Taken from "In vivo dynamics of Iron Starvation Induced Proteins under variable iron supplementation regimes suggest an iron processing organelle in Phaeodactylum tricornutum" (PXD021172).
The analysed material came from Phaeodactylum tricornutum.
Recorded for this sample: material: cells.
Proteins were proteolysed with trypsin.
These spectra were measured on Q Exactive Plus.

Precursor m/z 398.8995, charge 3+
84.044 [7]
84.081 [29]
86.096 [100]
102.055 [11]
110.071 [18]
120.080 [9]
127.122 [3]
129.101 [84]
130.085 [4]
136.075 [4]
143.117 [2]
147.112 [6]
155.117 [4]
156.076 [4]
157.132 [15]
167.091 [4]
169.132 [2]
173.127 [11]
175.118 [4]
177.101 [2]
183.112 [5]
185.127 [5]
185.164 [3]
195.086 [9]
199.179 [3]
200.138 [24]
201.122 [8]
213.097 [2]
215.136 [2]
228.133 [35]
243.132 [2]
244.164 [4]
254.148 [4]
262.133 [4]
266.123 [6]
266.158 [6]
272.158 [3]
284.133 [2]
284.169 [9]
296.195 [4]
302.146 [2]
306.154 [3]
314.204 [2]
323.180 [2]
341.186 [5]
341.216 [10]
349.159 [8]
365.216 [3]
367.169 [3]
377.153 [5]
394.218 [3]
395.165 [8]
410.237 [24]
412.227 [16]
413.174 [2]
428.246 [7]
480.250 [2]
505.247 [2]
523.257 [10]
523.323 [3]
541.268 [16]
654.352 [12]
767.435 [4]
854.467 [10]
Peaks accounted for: 147.11 = y1 +K, 284.17 = y2 +H, 341.19 = y3 +G, 412.23 = y4 +A, 541.27 = y5 +E, 654.35 = y6 +L, 767.44 = y7 +L, 854.47 = y8 +S, 228.13 = b2 +[Carbamidomethyl]-VA, 341.22 = b3 +L, 428.25 = b4 +S, 130.09 = y1-NH3, 266.16 = y2-H2O, 323.18 = y3-H2O, 394.22 = y4-H2O, 523.26 = y5-H2O, 262.13 = y5-H2O^2, 410.24 = b4-H2O, 523.32 = b5-H2O, 129.10 = a1, 200.14 = a2, 157.13 = AL-CO internal, 167.09 = GH-CO internal, 173.13 = LS-CO internal, 183.11 = LS-H2O internal, 185.13 = AL internal, 195.09 = GH internal, 201.12 = LS internal, 215.14 = LE-CO internal, 243.13 = LE internal, 254.15 = ALS-H2O internal, 266.12 = AGH internal, 272.16 = ALS internal, 296.20 = LSL-H2O internal, 314.20 = LSL internal, 395.17 = EAGH internal, 84.04 = imm. E-H2O, 84.08 = imm. K-NH3, 86.10 = imm. L/I, 102.06 = imm. E, 110.07 = imm. H
Peptide: [Carbamidomethyl]-VALSLLEAGHK 0.70